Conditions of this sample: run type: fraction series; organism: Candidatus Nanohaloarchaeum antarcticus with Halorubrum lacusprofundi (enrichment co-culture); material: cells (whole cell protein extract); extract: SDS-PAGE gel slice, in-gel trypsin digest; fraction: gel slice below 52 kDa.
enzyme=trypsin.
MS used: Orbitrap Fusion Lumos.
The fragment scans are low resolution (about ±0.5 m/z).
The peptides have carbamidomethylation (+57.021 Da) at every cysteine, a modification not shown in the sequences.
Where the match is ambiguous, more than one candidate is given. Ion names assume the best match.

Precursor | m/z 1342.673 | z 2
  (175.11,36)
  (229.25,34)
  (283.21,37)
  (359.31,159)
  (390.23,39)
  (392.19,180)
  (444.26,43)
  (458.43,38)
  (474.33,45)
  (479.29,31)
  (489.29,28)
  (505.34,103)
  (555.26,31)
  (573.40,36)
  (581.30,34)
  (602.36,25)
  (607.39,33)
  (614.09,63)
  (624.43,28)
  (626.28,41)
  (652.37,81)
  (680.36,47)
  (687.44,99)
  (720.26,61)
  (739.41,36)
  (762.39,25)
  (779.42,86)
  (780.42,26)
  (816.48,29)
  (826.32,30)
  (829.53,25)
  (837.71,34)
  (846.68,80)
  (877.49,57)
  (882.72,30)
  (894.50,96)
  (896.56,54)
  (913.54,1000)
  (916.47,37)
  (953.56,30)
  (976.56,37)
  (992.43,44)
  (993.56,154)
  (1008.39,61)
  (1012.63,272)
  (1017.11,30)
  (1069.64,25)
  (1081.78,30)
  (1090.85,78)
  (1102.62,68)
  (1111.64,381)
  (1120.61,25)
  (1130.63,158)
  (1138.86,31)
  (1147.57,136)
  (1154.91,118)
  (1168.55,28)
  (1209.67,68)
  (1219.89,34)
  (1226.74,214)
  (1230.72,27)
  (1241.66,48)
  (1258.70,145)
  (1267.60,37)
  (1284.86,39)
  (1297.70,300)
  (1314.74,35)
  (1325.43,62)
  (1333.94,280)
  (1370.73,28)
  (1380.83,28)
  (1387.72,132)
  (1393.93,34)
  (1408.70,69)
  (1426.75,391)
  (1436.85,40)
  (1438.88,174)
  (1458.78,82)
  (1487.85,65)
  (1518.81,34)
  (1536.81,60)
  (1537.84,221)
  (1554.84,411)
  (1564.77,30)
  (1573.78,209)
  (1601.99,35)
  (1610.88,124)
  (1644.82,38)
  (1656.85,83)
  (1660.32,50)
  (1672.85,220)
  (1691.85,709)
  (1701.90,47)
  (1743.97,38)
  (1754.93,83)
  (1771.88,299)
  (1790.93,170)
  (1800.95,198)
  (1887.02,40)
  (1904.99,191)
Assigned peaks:
m/z 175.11: y1
m/z 229.25: b2
m/z 359.31: y3
m/z 392.19: b3
m/z 474.33: y4
m/z 505.34: b4
m/z 573.40: y5
m/z 624.43: a5
m/z 652.37: b5
m/z 687.44: y6
m/z 762.39: b6-H2O
m/z 780.42: b6
m/z 816.48: y7
m/z 877.49: b7-NH3
m/z 894.50: b7
m/z 913.54: y8
m/z 976.56: b8-NH3
m/z 993.56: b8
m/z 1012.63: y9
m/z 1017.11: y18++
m/z 1102.62: a9
m/z 1111.64: y10
m/z 1130.63: b9
m/z 1147.57: y20++
m/z 1209.67: y11-NH3
m/z 1226.74: y11
m/z 1230.72: a10
m/z 1241.66: b10-NH3
m/z 1258.70: b10
m/z 1297.70: y12
m/z 1333.94: parent-H2O++
m/z 1370.73: b11-NH3
m/z 1387.72: b11
m/z 1408.70: y13-H2O
m/z 1426.75: y13
m/z 1458.78: b12
m/z 1536.81: y14-H2O
m/z 1537.84: y14-NH3
m/z 1554.84: y14
m/z 1573.78: b13
m/z 1644.82: a14
m/z 1672.85: b14
m/z 1691.85: y15
m/z 1743.97: a15
m/z 1754.93: b15-NH3
m/z 1771.88: b15
m/z 1790.93: y16
m/z 1887.02: y17-H2O
m/z 1904.99: y17
Call: DLYLFQNVHQEADVVPENVDAIR
ID confidence: very high
Other possibilities: none close
Elemental formula: C119H182N32O39
Intensity explained: 75%
Backbone bonds with an ion: 20 of 22
Order taken from the database: D1-L2, A21-I22